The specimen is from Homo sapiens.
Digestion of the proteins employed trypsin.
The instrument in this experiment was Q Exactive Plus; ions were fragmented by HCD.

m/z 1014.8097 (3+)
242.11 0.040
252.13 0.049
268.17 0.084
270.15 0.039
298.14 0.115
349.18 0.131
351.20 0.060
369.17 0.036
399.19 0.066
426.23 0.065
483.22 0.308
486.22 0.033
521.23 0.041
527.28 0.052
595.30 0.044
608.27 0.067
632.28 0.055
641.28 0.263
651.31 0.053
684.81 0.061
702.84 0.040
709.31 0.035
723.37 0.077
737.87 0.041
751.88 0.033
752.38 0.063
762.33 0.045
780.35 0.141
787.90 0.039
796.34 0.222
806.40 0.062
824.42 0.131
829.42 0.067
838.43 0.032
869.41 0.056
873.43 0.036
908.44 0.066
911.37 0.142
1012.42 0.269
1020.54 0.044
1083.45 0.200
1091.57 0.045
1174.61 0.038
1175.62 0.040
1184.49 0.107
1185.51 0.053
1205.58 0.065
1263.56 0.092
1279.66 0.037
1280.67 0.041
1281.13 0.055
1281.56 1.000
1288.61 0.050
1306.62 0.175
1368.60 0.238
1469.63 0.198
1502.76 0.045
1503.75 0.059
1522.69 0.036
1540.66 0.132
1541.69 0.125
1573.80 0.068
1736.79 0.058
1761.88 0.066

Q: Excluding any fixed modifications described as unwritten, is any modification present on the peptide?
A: Yes, this peptide carries cyclisation to pyroglutamate on the N-terminus and a diglycine remnant of ubiquitin on K3.

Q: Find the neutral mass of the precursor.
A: 3041.407 Da, calculated as (m/z − 1.00728) × 3.

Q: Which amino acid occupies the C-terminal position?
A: Arginine (R)

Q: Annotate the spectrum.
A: 349.18 -> y3, 521.23 -> y5, 608.27 -> y6, 709.31 -> y7, 796.34 -> y8, 911.37 -> y9, 1012.42 -> y10, 1083.45 -> y11, 1184.49 -> y12, 1281.56 -> y13, 641.28 -> y13²⁺, 1368.60 -> y14, 684.81 -> y14²⁺, 1469.63 -> y15, 1540.66 -> y16, 1736.79 -> y18, 483.22 -> b3, 242.11 -> b3²⁺, 651.31 -> b5, 780.35 -> b6, 908.44 -> b7, 1205.58 -> b10, 1306.62 -> b11, 1502.76 -> b13, 751.88 -> b13²⁺, 1573.80 -> b14, 1761.88 -> b16, 1263.56 -> y13-H2O, 632.28 -> y13-H2O²⁺, 762.33 -> b6-H2O, 1288.61 -> b11-H2O, 829.42 -> b15-NH3²⁺, 252.13 -> internal-PTA-H2O, 268.17 -> internal-PVA, 270.15 -> internal-PTA, 298.14 -> internal-PAE, 399.19 -> internal-PAET, 426.23 -> internal-PAEK, 486.22 -> internal-PTATD, 595.30 -> internal-PAETPV, 1503.75 -> b13 iso1

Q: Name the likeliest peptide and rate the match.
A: (pyro)-QEK(gg)PAEKPAETPVATSPTATDSTSGDSSR [near certain]

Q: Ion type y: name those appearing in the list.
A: y3, y5, y6, y7, y8, y9, y10, y11, y12, y13, y14, y15, y16 and y18.

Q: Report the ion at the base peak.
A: m/z 1281.56 = y13; the last 13 residues (PTATDSTSGDSSR), charge 1+.

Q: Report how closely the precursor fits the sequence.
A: Using the theoretical m/z of 1014.8093, one obtains an error of +0.4 ppm.